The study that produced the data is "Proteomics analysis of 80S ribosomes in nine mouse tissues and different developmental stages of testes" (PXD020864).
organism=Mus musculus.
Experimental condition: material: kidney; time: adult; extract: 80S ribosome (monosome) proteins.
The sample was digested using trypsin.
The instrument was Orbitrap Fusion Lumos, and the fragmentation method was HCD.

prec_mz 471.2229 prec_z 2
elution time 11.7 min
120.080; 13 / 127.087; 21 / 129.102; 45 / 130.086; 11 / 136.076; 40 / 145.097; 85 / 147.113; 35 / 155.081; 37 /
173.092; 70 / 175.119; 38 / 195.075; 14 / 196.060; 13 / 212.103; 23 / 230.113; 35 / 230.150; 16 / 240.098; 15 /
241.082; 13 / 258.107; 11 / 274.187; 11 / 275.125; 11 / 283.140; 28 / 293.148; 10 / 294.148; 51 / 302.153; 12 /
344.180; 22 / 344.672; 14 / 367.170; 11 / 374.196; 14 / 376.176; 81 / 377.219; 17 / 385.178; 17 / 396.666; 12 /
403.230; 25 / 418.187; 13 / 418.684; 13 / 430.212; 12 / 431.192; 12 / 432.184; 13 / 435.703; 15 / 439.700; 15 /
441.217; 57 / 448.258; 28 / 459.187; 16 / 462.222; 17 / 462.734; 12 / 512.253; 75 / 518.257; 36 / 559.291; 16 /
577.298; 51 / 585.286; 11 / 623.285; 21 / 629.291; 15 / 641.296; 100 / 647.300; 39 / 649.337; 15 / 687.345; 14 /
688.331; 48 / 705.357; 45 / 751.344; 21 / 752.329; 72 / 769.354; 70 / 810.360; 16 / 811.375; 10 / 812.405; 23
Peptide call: ATQEAFM[Oxidation]K
Estimated confidence: 0.99
Not ruled out: -
Mods: oxidation on M7; Theoretical neutral mass: 940.4324 Da; Error: -1.2 ppm; Explained intensity: 65%; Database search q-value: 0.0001; Source protein: Fructose-bisphosphate aldolase B (Aldob, Q91Y97); Location: 323-330; Species: Mus musculus
Peak labels: 120.080: immonium F, 129.102: y1-H2O, 130.086: y1-NH3, 145.097: a2, 147.113: y1, 155.081: b2-H2O, 173.092: b2, 212.103: int(TQ-H2O), 230.113: int(TQ), 230.150: y2-CH4SO, 240.098: int(QE-H2O), 258.107: int(QE), 283.140: b3-H2O, 294.148: y2, 376.176: y6-H2O 2+, 377.219: y3-CH4SO, 385.178: y6 2+, 435.703: y7 2+, 441.217: y3, 448.258: y4-CH4SO, 462.222: precursor-H2O 2+, 512.253: y4, 577.298: y5-CH4SO, 623.285: y5-H2O, 641.296: y5, 705.357: y6-CH4SO, 751.344: y6-H2O, 752.329: y6-NH3, 769.354: y6
Likely co-fragmented peptide: VHHQTYEDIDR/3 at m/z 471.56, with 175.119: y1, 374.196: b3, 403.230: y3, 518.257: y4, 647.300: y5, 810.360: y6